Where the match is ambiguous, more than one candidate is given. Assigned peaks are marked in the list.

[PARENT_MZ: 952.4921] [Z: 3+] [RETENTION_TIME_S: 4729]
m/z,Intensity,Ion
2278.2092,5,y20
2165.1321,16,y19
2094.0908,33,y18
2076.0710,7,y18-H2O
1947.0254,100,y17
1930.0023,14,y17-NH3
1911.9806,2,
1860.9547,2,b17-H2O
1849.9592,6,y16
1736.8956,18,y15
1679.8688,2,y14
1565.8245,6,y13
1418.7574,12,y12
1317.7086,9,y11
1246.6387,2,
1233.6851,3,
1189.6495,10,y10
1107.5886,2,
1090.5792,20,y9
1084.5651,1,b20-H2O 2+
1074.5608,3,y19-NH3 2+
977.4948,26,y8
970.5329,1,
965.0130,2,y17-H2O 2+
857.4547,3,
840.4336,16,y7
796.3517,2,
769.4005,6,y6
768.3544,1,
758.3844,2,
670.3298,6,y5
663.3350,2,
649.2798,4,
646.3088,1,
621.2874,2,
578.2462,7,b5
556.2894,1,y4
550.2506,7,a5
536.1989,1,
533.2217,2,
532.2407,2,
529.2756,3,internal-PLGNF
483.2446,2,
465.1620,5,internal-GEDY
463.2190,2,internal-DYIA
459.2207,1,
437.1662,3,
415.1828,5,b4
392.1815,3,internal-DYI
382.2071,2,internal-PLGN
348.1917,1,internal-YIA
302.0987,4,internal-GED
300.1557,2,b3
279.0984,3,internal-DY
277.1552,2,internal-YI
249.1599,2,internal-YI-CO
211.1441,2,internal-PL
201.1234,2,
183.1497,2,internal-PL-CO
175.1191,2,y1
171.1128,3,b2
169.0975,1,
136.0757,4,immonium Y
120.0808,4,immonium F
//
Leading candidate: IGEDYIAFPLGNFTQVIHAVNYAFR
Estimated probability: 99%
Other possibilities: n/a
PTMs: none | Molecular formula: C135H195N33O36 | Precursor mass error: +3.6 ppm | Bond coverage: 21 of 24 | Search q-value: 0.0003 | Observed mass: 2854.454 Da

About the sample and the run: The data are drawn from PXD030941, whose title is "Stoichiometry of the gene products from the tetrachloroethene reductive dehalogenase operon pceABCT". Proteolysis was carried out with trypsin. Run on Orbitrap Exploris 480.